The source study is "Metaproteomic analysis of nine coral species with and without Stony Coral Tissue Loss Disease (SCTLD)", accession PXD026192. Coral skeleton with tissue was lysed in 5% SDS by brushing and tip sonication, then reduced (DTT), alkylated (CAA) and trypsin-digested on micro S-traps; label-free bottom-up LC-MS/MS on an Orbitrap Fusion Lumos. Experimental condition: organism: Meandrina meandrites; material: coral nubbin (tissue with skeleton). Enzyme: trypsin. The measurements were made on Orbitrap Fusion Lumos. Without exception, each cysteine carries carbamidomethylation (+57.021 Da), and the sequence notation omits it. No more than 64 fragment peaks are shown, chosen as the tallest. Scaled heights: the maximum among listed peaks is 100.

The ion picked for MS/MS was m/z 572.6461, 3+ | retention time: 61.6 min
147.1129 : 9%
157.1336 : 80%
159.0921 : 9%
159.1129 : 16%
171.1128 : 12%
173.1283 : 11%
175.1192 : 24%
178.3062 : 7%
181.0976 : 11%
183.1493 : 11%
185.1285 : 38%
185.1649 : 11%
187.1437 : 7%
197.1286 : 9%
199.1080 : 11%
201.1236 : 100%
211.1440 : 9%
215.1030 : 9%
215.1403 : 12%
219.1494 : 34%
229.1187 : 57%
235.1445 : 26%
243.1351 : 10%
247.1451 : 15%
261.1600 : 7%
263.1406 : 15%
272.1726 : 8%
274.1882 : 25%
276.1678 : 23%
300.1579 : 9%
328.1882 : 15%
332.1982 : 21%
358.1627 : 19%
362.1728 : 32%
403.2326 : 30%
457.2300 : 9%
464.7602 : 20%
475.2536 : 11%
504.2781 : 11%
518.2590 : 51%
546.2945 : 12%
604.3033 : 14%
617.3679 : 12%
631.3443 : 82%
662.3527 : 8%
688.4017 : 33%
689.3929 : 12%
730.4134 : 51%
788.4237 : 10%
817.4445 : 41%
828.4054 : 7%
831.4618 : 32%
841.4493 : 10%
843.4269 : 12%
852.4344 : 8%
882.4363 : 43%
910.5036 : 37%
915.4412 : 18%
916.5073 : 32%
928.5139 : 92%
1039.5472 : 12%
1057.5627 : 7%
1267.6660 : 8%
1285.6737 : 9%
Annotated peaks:
175.1192	y1 +R
631.3443	y5
730.4134	y6 +V
831.4618	y7 +T
928.5139	y8 +P
464.7602	y8²⁺
1057.5627	y9 +E
1285.6737	y11 +DL
185.1285	b2 +AI
332.1982	b3 +F
546.2945	b5 +VD
788.4237	b7 +LE
910.5036	y8-H2O
1039.5472	y9-H2O
1267.6660	y11-H2O
157.1336	a2
358.1627	internal-DLE
362.1728	internal-FVD
475.2536	internal-IFVD
Top hit: AIFVDLEPTVVDEIR, probability 0.99
Formula: C78H126N18O25; Theoretical neutral mass: 1714.9142 Da; Intensity explained: 41%; Measured neutral mass: 1714.916 Da; Order not fixed by the main ion series: A1-I2, V11-I14
Another precursor seems to contribute: DIVEALLDTR/2 at m/z 572.82, with b2 229.1187, y2 276.1678, b3 328.1882, b4 457.2300, y4 504.2781, y5 617.3679, y6 688.4017, y7 817.4445